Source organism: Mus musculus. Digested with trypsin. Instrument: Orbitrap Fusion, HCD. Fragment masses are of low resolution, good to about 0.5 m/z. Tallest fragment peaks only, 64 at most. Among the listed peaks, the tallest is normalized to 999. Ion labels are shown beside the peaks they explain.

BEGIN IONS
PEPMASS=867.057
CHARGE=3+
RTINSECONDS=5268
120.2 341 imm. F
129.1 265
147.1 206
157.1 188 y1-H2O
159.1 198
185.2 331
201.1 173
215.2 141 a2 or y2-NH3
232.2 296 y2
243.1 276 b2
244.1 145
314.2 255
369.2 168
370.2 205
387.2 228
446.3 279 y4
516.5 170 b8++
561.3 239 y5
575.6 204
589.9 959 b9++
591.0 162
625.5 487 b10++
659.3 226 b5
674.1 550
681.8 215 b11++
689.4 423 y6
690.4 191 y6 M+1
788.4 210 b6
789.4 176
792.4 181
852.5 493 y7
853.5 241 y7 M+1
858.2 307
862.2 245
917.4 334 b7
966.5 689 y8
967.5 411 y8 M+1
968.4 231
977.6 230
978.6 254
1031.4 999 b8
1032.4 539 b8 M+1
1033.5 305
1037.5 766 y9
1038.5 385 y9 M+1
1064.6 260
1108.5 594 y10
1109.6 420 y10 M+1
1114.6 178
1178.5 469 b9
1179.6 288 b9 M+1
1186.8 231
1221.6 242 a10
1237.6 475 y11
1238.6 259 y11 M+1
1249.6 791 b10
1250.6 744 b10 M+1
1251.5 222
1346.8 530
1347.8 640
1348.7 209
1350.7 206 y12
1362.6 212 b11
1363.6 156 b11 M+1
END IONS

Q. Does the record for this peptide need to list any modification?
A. Yes, this peptide has cyclisation to pyroglutamate on the N-terminus.

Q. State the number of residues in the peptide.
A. Residue count: 22.

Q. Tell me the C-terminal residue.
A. R = arginine.

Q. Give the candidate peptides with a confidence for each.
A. [-17.0265]-QMREMEENFALEAANYQDTIGR, 99%

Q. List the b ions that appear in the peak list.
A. b2, b5, b6, b7, b8, b9, b10 and b11.

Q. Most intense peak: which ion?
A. The m/z 1031.4 peak is b8, meaning the first 8 residues (QMREMEEN), charge 1+.

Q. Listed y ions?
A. y2, y4, y5, y6, y7, y8, y9, y10, y11 and y12.

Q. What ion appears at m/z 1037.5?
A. Peak m/z 1037.5 -> y9: the last 9 residues (ANYQDTIGR), charge 1+.